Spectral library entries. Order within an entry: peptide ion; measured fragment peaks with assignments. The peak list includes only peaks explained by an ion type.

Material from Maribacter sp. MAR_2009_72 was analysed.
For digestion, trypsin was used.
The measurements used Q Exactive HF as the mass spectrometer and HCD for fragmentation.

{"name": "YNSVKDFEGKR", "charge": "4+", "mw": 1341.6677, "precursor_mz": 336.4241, "masses": [102.055, 120.081, 136.075, 175.118, 180.620, 303.213, 318.676, 360.234, 440.235, 489.772, 533.283, 751.373], "heights": [4, 100, 30, 11, 3, 3, 4, 5, 5, 2, 2, 3], "ann": ["imm. E", "imm. F", "imm. Y", "y1", "y3(2+)", "y2", "y5(2+)", "y3", "y7(2+)", "y8(2+)", "y9(2+)", "y6"]}
Match confidence: confident, 99%

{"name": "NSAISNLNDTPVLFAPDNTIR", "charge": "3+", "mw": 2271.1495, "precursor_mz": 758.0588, "masses": [169.096, 169.134, 174.087, 175.119, 197.129, 201.122, 202.082, 230.076, 233.164, 245.125, 255.108, 261.160, 273.119, 310.213, 358.190, 386.203, 393.708, 503.294, 618.319, 683.337, 698.352, 700.362, 715.373, 786.409, 929.434, 933.478, 1012.464, 1030.479, 1046.563, 1145.635, 1209.575, 1226.604, 1242.687], "heights": [3, 13, 3, 11, 14, 4, 22, 3, 5, 4, 4, 6, 29, 6, 22, 11, 4, 23, 7, 5, 5, 8, 100, 50, 3, 71, 10, 15, 29, 6, 5, 8, 24], "ann": ["internal AP", "internal PV-28", "a2", "y1", "internal PV", "internal IS", "b2", "internal ND", "internal LF-28", "a3", "b3-18", "internal LF", "b3", "internal PVL", "y6(2+)", "b4", "y7(2+)", "y4", "y5", "b7-17", "y6-17", "b7", "y6", "y7", "b9", "y8", "b10-18", "b10", "y9", "y10", "b12-17", "b12", "y11"]}
Match confidence: confident, 99%

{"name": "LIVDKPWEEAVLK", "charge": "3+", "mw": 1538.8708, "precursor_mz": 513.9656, "masses": [129.102, 130.087, 147.113, 199.181, 227.176, 260.197, 413.182, 430.303, 486.262, 542.222, 550.311, 607.825, 613.262, 657.359, 688.385, 712.329, 713.900, 874.465, 971.519, 1214.637], "heights": [100, 12, 21, 90, 16, 14, 5, 15, 14, 5, 20, 10, 12, 31, 6, 13, 6, 9, 79, 6], "ann": ["y1-18", "y1-17", "y1", "a2", "b2", "y2", "internal PWE", "y4", "y8(2+)", "internal PWEE", "y9(2+)", "y10(2+)", "internal PWEEA", "y11(2+)", "y6", "internal PWEEAV", "y12(2+)", "y7", "y8", "y10"]}
Match confidence: probable, 85%
Alternative assignments: LIVDKPWEEAVIK (unlikely, 15%)

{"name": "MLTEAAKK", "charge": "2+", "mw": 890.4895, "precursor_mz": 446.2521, "masses": [74.060, 84.081, 86.097, 101.108, 104.053, 129.102, 130.086, 147.113, 200.139, 203.103, 215.139, 217.137, 231.097, 245.131, 257.196, 275.208, 302.133, 315.186, 324.191, 346.181, 346.245, 371.728, 373.171, 380.733, 417.282, 437.247, 546.326, 647.372, 760.462], "heights": [3, 8, 14, 2, 50, 25, 7, 15, 7, 2, 2, 100, 3, 18, 3, 5, 7, 4, 2, 2, 6, 3, 8, 3, 13, 5, 6, 35, 4], "ann": ["imm. T", "imm. K-17", "imm. L/I", "imm. K", "imm. M", "y1-18", "y1-17", "y1", "internal AK", "internal TE-28", "internal LT", "a2", "internal TE", "b2", "y2-18", "y2", "internal TEA", "y6-18(2+)", "y6(2+)", "b3", "y3", "y7-18(2+)", "internal TEAA", "y7(2+)", "y4", "p-18(2+)", "y5", "y6", "y7"]}
Match confidence: confident, 99%

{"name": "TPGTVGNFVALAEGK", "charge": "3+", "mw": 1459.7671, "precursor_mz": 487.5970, "masses": [120.081, 129.103, 130.087, 147.113, 171.113, 186.124, 199.108, 204.134, 258.109, 259.154, 315.167, 333.177, 385.208, 404.214, 438.235, 456.245, 517.301, 588.335, 609.300, 627.309, 687.403, 746.388, 756.364, 757.359, 774.376], "heights": [100, 12, 5, 8, 8, 5, 4, 29, 4, 3, 11, 10, 4, 26, 5, 10, 18, 73, 9, 23, 10, 4, 9, 10, 21], "ann": ["imm. F", "y1-18", "y1-17", "y1", "a2", "y2-18", "b2", "y2", "internal AEG", "y5(2+)", "y3-18", "y3", "internal ALAE", "y4", "b5-18", "b5", "y5", "y6", "b7-18", "b7", "y7", "a8", "b8-18", "b8-17", "b8"]}
Match confidence: confident, 99%

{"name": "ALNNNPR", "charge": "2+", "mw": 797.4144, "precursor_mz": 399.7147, "masses": [70.065, 86.097, 87.056, 112.086, 157.134, 158.093, 175.119, 185.128, 272.170, 386.213, 500.255, 614.303], "heights": [14, 76, 7, 7, 100, 19, 36, 16, 14, 10, 19, 39], "ann": ["imm. P", "imm. L/I", "imm. N", "imm. R-17", "a2", "y1-17", "y1", "b2", "y2", "y3", "y4", "y5"]}
Match confidence: confident, 99%